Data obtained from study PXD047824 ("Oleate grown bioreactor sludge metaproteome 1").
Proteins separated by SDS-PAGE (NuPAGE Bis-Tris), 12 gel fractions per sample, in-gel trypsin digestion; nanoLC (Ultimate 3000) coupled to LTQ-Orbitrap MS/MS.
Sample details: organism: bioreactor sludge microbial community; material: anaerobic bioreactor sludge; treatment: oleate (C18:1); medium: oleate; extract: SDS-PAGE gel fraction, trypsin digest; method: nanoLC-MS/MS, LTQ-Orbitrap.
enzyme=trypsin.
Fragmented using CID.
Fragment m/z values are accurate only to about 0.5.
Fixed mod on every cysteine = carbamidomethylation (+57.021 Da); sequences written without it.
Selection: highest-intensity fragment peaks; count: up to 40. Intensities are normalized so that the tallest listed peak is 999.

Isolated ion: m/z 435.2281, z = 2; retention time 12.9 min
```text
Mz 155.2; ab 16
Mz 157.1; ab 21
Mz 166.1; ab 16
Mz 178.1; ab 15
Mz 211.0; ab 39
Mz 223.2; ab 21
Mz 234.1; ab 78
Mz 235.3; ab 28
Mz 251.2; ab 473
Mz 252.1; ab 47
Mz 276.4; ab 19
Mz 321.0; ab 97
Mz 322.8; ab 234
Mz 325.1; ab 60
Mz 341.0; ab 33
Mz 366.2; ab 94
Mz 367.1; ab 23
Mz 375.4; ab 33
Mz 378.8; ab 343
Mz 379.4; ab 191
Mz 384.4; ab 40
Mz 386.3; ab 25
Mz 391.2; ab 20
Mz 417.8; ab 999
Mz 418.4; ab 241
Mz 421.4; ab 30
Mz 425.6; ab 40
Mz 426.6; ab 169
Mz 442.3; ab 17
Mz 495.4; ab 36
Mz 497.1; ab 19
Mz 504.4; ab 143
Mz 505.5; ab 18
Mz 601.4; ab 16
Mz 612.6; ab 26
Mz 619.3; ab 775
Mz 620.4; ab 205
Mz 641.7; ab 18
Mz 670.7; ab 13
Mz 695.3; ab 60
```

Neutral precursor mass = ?
Take the m/z, subtract 1.00728, multiply what remains by 2, and you get 868.442 Da.

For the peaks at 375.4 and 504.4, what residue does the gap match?
The residue matching the gap of 129.0 is glutamate (E), residue mass 129.0.

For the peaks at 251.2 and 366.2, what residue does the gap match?
The peaks are 115.0 apart, matching aspartate (D) with residue mass 115.0.

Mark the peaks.
375.4: y3, 504.4: y4, 619.3: y5, 378.8: y6^2, 251.2: b2, 366.2: b3, 495.4: b4, 695.3: b6, 223.2: a2, 426.6: parent-H2O^2, 367.1: b3 13C, 505.5: y4 13C, 620.4: y5 13C

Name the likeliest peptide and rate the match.
LHDELSR (prob. 98%)